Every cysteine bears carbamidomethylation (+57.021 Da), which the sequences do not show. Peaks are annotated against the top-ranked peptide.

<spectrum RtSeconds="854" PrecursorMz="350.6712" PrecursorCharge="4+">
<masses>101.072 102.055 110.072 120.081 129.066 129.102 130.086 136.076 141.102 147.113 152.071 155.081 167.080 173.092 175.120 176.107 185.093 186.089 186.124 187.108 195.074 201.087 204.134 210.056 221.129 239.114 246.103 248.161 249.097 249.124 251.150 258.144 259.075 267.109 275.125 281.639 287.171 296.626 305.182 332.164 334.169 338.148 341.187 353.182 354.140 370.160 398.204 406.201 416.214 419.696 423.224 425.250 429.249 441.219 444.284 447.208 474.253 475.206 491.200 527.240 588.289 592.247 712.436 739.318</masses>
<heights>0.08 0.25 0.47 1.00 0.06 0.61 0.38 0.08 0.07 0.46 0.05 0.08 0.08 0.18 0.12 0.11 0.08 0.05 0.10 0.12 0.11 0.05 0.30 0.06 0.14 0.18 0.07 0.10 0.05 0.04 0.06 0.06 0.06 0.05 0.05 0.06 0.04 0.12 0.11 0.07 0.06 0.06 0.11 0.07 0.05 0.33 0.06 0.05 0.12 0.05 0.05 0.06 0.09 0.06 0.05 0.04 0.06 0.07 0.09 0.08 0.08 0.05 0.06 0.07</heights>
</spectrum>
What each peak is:
- y1 +K, 147.113
- y2 +G, 204.134
- y3 +T, 305.182
- b2 +FT, 249.124
- b6, 739.318
- b6 2+, 370.160
- b7 2+ +V, 419.696
- y1-H2O, 129.102
- y1-NH3, 130.086
- y2-H2O, 186.124
- y2-NH3, 187.108
- y3-H2O, 287.171
- y4-NH3, 416.214
- a2, 221.129
- int(TH), 239.114
- int(THD), 354.140
- int(HTHD), 491.200
- immonium Q, 101.072
- immonium E, 102.055
- immonium H, 110.072
- immonium F, 120.081
Possible peptides: {"FTHTHDVEQTGK": "high, 99%"}
PTMs: none
Molecular formula: C60H90N18O21
Calculated monoisotopic mass: 1398.6528 Da
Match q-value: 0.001
Taxon: Caenorhabditis elegans
Residues whose order the peaks leave open: F1-T2, H3-D6, E8-Q9

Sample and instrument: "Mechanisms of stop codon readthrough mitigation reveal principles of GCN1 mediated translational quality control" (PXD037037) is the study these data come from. Organisms in this study: Caenorhabditis elegans and Homo sapiens. Proteins were proteolysed with trypsin. MS2 spectra: HCD, acquired on Q Exactive HF.